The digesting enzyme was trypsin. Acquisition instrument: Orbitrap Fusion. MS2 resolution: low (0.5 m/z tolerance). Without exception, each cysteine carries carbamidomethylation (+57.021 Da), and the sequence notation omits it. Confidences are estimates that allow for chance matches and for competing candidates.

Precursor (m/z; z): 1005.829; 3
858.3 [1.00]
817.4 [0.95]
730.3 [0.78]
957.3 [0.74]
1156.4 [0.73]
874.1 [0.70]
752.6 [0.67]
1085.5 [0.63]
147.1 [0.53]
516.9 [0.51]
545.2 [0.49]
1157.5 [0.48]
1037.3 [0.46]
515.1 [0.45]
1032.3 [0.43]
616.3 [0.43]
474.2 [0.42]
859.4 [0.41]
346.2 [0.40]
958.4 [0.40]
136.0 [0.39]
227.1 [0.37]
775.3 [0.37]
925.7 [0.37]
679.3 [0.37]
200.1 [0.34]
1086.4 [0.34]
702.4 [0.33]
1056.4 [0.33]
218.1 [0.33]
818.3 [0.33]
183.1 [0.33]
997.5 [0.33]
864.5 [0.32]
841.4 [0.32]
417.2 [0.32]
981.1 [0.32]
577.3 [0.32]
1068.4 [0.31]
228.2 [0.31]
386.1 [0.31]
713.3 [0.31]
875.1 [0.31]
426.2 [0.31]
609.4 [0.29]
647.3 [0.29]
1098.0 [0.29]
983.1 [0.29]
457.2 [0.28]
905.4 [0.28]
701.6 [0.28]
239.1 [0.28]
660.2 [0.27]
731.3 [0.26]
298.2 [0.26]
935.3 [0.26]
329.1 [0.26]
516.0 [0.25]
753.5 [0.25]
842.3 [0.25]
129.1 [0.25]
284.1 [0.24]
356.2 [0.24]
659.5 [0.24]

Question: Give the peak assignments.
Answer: 147.1 (y_1) | 218.1 (y_2) | 346.2 (y_3) | 474.2 (y_4) | 545.2 (y_5) | 616.3 (y_6) | 730.3 (y_7) | 858.3 (y_8) | 957.3 (y_9) | 1085.5 (y_10) | 1156.4 (y_11) | 239.1 (b_2) | 386.1 (b_3) | 515.1 (b_4) | 775.3 (b_6) | 609.4 (b_10^2+) | 660.2 (b_11^2+) | 752.6 (b_13^2+) | 817.4 (b_14^2+) | 874.1 (b_15^2+) | 129.1 (y_1-18) | 200.1 (y_2-18) | 329.1 (y_3-17) | 457.2 (y_4-17) | 136.0 (imm Y) | 731.3 (y_7 isotope) | 859.4 (y_8 isotope) | 958.4 (y_9 isotope) | 1086.4 (y_10 isotope) | 1157.5 (y_11 isotope)

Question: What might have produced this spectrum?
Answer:
1. THFEPYVDDLTGEEILAQVQNAAQQAK (0.99)

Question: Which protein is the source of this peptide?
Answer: Bromodomain containing 7/9 (Brd7-9, Q9VLX2, Drosophila melanogaster), residues 451 to 477.

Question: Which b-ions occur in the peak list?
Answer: b2, b3, b4, b6, b10, b11, b13, b14 and b15.

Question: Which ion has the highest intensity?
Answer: m/z 858.3 represents y_8, namely the last 8 residues (QNAAQQAK), charge 1+.